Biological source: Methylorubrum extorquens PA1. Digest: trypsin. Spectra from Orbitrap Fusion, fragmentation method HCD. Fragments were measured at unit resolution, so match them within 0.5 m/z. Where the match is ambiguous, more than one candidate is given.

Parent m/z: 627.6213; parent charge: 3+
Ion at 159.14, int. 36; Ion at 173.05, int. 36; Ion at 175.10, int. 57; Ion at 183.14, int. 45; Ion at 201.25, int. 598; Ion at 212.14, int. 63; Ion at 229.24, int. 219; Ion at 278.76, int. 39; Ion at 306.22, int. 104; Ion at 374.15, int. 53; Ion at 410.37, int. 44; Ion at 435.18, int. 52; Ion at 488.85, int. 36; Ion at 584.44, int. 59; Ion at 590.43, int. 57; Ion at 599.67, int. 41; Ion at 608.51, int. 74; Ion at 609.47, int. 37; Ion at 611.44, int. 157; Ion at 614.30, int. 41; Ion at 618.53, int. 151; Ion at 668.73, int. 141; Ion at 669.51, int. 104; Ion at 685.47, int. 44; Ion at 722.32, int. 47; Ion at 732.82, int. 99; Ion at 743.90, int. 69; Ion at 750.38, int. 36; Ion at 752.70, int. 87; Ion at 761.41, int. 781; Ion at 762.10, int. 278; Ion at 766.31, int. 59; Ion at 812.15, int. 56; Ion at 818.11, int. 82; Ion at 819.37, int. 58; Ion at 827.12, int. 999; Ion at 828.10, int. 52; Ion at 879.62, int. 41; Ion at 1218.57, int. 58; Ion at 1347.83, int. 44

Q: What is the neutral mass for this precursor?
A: Subtract 1.00728 from the m/z and multiply the result by 3: 1879.842 Da.

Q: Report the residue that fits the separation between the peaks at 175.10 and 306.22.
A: The two peaks differ by 131.12; this matches methionine (M), residue mass 131.04.

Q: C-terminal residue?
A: It is arginine (R).

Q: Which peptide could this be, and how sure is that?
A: DLMGQDSVRETVDEMR
Confidence: 0.99

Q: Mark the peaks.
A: 175.10 y_1, 201.25 a_2, 229.24 b_2, 306.22 y_2, 435.18 y_3, 611.44 y_10^2, 668.73 y_11^2, 732.82 y_12^2, 750.38 y_6, 752.70 y_13-18^2 or y_13-17^2, 761.41 y_13^2, 818.11 y_14-18^2, 827.12 y_14^2, 879.62 y_7

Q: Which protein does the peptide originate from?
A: Protein translocase subunit SecA (secA, B7KUB4), residues 698 to 713.